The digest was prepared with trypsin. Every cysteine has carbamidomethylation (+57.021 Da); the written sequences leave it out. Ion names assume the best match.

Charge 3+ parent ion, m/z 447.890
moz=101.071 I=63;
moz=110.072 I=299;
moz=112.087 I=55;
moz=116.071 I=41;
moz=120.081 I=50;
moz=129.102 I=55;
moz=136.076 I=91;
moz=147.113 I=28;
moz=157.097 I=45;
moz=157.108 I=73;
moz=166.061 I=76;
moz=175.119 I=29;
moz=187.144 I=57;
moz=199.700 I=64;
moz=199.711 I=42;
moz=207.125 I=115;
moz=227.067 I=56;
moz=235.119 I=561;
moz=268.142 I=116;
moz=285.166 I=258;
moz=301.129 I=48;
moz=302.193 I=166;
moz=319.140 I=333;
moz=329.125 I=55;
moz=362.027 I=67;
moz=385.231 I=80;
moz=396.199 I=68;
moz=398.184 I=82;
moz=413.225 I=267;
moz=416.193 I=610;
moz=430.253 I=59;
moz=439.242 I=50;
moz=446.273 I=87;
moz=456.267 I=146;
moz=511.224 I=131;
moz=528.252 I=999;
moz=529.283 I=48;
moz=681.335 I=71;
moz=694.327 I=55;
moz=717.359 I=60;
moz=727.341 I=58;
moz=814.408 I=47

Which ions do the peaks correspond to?
319.140 y2, 416.193 y3, 717.359 y6, 814.408 y7, 285.166 b2, 413.225 b3, 528.252 b4, 301.129 y2-H2O, 398.184 y3-H2O, 268.142 b2-NH3, 396.199 b3-NH3, 511.224 b4-NH3, 694.327 b6-H2O, 385.231 a3, 207.125 PH-CO internal, 235.119 PH internal, 101.071 immonium Q, 110.072 immonium H, 112.087 immonium R-NH3, 136.076 immonium Y

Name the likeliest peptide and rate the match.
{"RQQDPSTLPHY": "firm, 99%"}

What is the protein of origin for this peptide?
SMR1 protein (Vcsa1, P13432), residues 34 to 44 (other genes whose proteins hold it: 1).

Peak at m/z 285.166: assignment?
The ion b2 gives the peak at m/z 285.166; it corresponds to the first 2 residues (RQ), charge 1+.